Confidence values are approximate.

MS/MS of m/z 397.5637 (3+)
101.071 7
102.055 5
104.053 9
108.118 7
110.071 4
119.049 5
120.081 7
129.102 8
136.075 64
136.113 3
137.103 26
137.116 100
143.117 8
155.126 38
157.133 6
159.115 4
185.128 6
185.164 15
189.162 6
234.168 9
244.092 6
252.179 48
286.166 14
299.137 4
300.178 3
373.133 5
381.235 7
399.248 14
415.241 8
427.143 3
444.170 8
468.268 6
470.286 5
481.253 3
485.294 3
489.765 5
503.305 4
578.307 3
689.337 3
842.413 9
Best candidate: LVK[Label:13C(6)15N(2)]DQEALMK[Label:13C(6)15N(2)] - 0.99
Modifications: a heavy SILAC label on K3 and a heavy SILAC label on K10
Share of listed intensity explained: 48%
Bonds covered: 6 of 9
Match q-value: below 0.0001
Protein match: Myb-binding protein 1A (MYBBP1A, Q9BQG0)
Location: 149-158
Protein's organism: Homo sapiens
Measured neutral mass: 1189.669 Da
Fragment assignments:
101.071 7 immonium Q
102.055 5 immonium E
104.053 9 immonium M
108.118 7 ?
110.071 4 ?
119.049 5 ?
120.081 7 ?
129.102 8 ?
136.075 64 ?
136.113 3 ?
137.103 26 ?
137.116 100 y1-H2O
143.117 8 ?
155.126 38 y1
157.133 6 ?
159.115 4 ?
185.128 6 ?
185.164 15 a2
189.162 6 ?
234.168 9 ?
244.092 6 ?
252.179 48 ?
286.166 14 y2
299.137 4 ?
300.178 3 ?
373.133 5 int DQE
381.235 7 ?
399.248 14 y3
415.241 8 ?
427.143 3 ?
444.170 8 int DQEA
468.268 6 ?
470.286 5 y4
481.253 3 y8-NH3++
485.294 3 ?
489.765 5 y8++
503.305 4 ?
578.307 3 ?
689.337 3 ?
842.413 9 y7

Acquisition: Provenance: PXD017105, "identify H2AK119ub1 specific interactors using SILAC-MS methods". This sample is of Homo sapiens origin. Sample conditions: strain: HEK293T; material: nuclear extract pull-down; extract: mononucleosome pull-down, in-gel digest; bait: H2AK119ub1 mononucleosome and unmodified H2A mononucleosome mixed. Digestion: trypsin. Mass spectrometer Q Exactive, fragmentation HCD.